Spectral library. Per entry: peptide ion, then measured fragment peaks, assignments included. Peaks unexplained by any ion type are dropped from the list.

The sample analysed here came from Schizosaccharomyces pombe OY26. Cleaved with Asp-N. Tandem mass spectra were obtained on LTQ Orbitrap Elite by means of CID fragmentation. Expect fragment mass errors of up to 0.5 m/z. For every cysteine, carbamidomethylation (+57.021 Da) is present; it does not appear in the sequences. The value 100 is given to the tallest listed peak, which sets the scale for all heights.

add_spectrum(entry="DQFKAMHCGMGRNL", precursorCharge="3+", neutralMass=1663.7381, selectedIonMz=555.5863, mz_values=[227.19,244.05,404.38,429.84,459.31,472.76,509.85,512.00,574.18,590.40,637.98,647.36,648.34,807.37,808.34,858.43], intensity_values=[7.0,14.8,14.0,14.5,13.4,29.9,19.9,100.0,35.5,16.3,49.6,49.8,22.1,24.6,15.3,12.3], ann=["b2-NH3","b2","y7(2+)","b7(2+)","y4","y8(2+)","b8(2+)","b13(3+)","y10(2+)","y5 or b5","y11(2+)","y6","y6 isotope","y7","y7 isotope","b7"])
Est. probability: 99%